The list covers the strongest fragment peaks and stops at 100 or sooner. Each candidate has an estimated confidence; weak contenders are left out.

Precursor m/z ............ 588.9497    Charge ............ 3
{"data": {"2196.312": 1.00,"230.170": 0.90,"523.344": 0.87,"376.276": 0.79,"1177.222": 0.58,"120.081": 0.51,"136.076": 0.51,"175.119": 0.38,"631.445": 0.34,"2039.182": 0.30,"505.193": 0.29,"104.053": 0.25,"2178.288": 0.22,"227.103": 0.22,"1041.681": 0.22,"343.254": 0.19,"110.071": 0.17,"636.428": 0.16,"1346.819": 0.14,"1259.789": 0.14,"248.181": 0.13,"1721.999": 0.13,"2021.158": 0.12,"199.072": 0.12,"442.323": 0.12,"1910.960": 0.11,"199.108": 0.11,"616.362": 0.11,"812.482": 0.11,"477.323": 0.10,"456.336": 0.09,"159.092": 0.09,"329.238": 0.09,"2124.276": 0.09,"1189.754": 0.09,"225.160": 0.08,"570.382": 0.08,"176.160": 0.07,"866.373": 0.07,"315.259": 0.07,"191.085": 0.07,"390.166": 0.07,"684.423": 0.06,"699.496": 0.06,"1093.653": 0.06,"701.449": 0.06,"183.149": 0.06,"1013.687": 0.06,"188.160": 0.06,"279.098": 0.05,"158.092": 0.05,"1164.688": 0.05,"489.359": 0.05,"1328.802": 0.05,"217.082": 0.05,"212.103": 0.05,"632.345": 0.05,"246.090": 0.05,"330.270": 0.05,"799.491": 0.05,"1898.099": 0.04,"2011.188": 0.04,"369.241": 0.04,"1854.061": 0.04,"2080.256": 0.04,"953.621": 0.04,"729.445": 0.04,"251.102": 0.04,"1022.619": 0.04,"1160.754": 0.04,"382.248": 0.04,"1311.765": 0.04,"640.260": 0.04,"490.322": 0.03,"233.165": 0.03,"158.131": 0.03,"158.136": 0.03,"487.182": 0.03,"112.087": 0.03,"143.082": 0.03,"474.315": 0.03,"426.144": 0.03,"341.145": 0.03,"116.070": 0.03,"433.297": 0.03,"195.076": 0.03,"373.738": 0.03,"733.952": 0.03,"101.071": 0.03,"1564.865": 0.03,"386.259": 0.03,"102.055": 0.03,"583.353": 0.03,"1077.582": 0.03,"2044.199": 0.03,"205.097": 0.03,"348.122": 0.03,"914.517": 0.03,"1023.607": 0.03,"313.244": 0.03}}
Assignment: (ac)-SSMNPEYDYLFK(tmt)
Confidence: confident
Modified residues: acetylation on the N-terminus and a TMT 6/10/11-plex tag on K12 | Chemical formula: C78[13C]4H118N15[15N]O25S | Monoisotopic mass: 1763.8279 Da | Cleavages seen: 8 of 11 | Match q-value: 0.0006 | Protein: Ras-related protein Rab-1A (RAB1A, P62820) | Residues: 2-13 | Protein's organism: Homo sapiens | Residues whose order the peaks leave open: S1-S2, N4-E6
Explained peaks:
| m/z | ion |
|---|---|
| 102.055 | a1 |
| 104.053 | immonium M |
| 120.081 | immonium F |
| 136.076 | immonium Y |
| 199.072 | b2-18 |
| 217.082 | b2 |
| 230.170 | cleaved tag |
| 341.145 | int(NPE) |
| 348.122 | b3 |
| 376.276 | y1 |
| 390.166 | int(PEY) |
| 505.193 | int(PEYD) |
| 523.344 | y2 |
| 636.428 | y3 |
| 799.491 | y4 |
| 914.517 | y5 |
| 1077.582 | y6 |

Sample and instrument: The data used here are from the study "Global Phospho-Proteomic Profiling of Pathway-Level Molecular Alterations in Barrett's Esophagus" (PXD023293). Organism of origin: Homo sapiens. Sample details: material: esophageal biopsy; multiplexed: Barrett's esophagus, paired adjacent normal and non-Barrett's control biopsies. Protease used: trypsin. For these measurements the instrument was Q Exactive HF-X. Note that fragments of known charge are reported as if singly charged.